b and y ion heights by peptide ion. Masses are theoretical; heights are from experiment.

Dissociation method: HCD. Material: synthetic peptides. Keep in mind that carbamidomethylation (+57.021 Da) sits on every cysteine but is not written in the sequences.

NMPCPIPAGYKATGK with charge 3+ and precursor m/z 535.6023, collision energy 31
147.113 22 y1
204.134 23 y2
246.091 159 b2
305.182 20 y3
343.143 12 b3
362.703 10 y7++
376.219 45 y4
446.748 448 y9++
503.174 11 b4
503.290 44 y10++
504.314 46 y5
551.816 301 y11++
600.227 22 b5
631.832 273 y12++
667.377 24 y6
680.358 730 y13++
724.399 97 y7
745.878 7 y14++
795.436 66 y8
892.489 1000 y9
1005.573 38 y10
1102.625 776 y11
1262.656 10 y12

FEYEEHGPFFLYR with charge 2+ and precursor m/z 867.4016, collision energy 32
175.119 167 y1
277.118 464 b2
338.182 110 y2
440.182 104 b3
451.266 102 y3
518.772 267 y8++
569.224 60 b4
583.293 52 y9++
598.335 76 y4
647.814 54 y10++
698.267 37 b5
729.346 209 y11++
745.403 29 y5
793.867 39 y12++
835.326 106 b6
842.456 354 y6
892.347 70 b7
899.477 1000 y7
1036.536 486 y8
1136.468 31 b9
1165.579 205 y9
1283.537 27 b10
1294.621 133 y10
1457.685 88 y11

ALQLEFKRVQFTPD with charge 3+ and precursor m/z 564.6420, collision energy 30
134.045 3 y1
185.128 132 b2
231.098 1000 y2
313.187 161 b3
332.145 33 y3
426.271 32 b4
493.793 6 b8++
495.772 2 y8++
555.314 24 b5
569.306 6 y9++
607.356 18 b10++
633.828 8 y10++
680.890 30 b11++
690.370 33 y11++
702.382 6 b6
731.414 88 b12++
754.399 66 y12++
810.941 8 y13++
986.578 3 b8
990.537 3 y8
1085.647 3 b9
1137.605 3 y9
1213.705 3 b10
1266.648 4 y10

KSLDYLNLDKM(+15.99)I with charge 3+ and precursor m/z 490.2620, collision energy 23
132.102 118 y1
216.134 9 b2
222.626 1 b4++
261.633 4 y4++
279.137 98 y2
304.158 7 b5++
318.175 144 y5++
329.218 30 b3
360.700 89 b6++
375.197 140 y6++
407.232 138 y3
417.721 85 b7++
431.739 35 y7++
444.245 167 b4
474.263 32 b8++
513.270 5 y8++
522.259 531 y4
531.777 5 b9++
595.824 28 b10++
607.309 1000 b5
635.343 311 y5
669.342 99 b11++
720.393 280 b6
749.386 351 y6
834.436 189 b7
862.470 5 y7
947.520 5 b8
1062.547 11 b9
1190.642 16 b10

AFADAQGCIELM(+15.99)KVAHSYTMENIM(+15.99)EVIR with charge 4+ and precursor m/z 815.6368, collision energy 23
175.119 138 y1
219.113 941 b2
288.203 51 y2
290.150 165 b3
332.178 34 y5++
387.271 59 y3
388.720 59 y6++
405.177 130 b4
476.214 67 b5
516.314 139 y4
575.783 41 y9++
604.273 74 b6
663.349 274 y5
811.389 279 b15++
819.884 53 y13++
828.705 47 b22+++
886.092 348 y22+++
890.476 94 y7
904.937 69 y15++
923.435 200 b17++
928.778 161 y23+++
952.457 229 y24+++
968.985 41 y16++
990.799 364 y25+++
991.448 883 b26+++
1014.478 1000 y26+++
1019.519 156 y8
1042.502 49 y17++
1150.559 75 y9
1163.566 44 y19++
1242.553 104 b22++
1251.607 119 y10
1328.634 83 y22++

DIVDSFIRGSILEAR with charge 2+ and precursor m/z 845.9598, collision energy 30
175.119 160 y1
229.118 114 b2
246.156 509 y2
328.187 17 b3
624.857 1000 y11++
682.370 25 y12++
731.904 21 y13++
745.420 115 y7
788.446 500 y14++
946.499 66 b8
1203.637 28 b11
1445.763 263 b13
1516.801 36 b14

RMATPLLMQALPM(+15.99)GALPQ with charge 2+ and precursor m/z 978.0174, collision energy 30
147.076 127 y1
244.129 1000 y2
357.213 77 y3
359.186 6 b3
460.234 49 b4
521.780 22 b9++
557.299 75 b10++
670.370 34 b6
729.360 111 y7
764.396 8 b14++
783.455 61 b7
799.914 16 b15++
856.456 6 b16++
914.495 46 b8
1042.554 46 b9
1113.591 57 b10
1226.675 365 b11
1470.763 8 b13
1598.822 17 b15
1711.906 76 b16

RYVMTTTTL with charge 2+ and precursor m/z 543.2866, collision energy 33
132.102 741 y1
233.150 1000 y2
320.172 71 b2
326.168 72 b5++
334.197 52 y3
419.240 383 b3
435.245 28 y4
550.281 807 b4
651.328 679 b5
752.376 664 b6
853.424 678 b7
954.471 432 b8

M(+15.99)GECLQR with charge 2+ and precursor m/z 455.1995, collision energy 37
175.119 1000 y1
205.064 149 b2
303.178 675 y2
334.107 138 b3
416.262 374 y3
576.292 729 y4
705.335 202 y5
762.356 414 y6

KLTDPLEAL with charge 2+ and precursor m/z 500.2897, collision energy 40
132.102 1000 y1
203.139 544 y2
242.186 59 b2
278.160 25 b5++
332.182 8 y3
334.703 3 b6++
343.234 108 b3
399.224 40 b7++
458.261 583 b4
555.314 174 b5
668.398 298 b6
797.440 214 b7
868.477 51 b8

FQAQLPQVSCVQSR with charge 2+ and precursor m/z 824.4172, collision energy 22
175.119 20 y1
262.151 23 y2
276.134 142 b2
347.171 68 b3
390.210 34 y3
475.230 110 b4
489.278 14 y4
530.764 68 y9++
587.306 21 y10++
588.314 299 b5
649.309 33 y5
651.335 14 y11++
686.854 85 y12++
736.341 126 y6
750.883 6 y13++
813.425 7 b7
835.409 35 y7
912.494 51 b8
963.468 16 y8
999.526 14 b9
1060.520 1000 y9
1173.604 134 y10
1258.625 16 b11
1301.663 61 y11
1372.700 114 y12
1473.715 6 b13

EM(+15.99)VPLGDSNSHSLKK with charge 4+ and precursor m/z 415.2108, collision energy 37
147.113 1000 y1
275.208 319 y2
277.085 729 b2
376.154 996 b3
388.292 172 y3
450.749 177 y8++
473.206 242 b4
475.324 258 y4
508.262 142 y9++
536.773 182 y10++
612.383 198 y5
699.415 86 y6
813.458 149 y7

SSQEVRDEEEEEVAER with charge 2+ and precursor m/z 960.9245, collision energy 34
175.119 1000 y1
474.267 666 y4
603.310 497 y5
745.342 967 y12++
861.395 405 y7
931.412 530 b8
990.437 400 y8
1060.454 412 b9
1119.480 483 y9
1189.497 543 b10
1234.507 509 y10
1318.539 496 b11
1447.582 794 b12
1746.730 551 b15

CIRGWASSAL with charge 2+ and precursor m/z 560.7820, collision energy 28
132.102 649 y1
203.139 652 y2
274.122 16 b2
290.171 97 y3
337.166 63 b5++
372.684 364 b6++
377.203 59 y4
416.200 165 b7++
430.223 107 b3
448.240 21 y5
459.716 120 b8++
487.245 37 b4
495.235 75 b9++
673.324 259 b5
744.361 736 b6
831.393 537 b7
847.442 93 y8
918.425 1000 b8
989.462 965 b9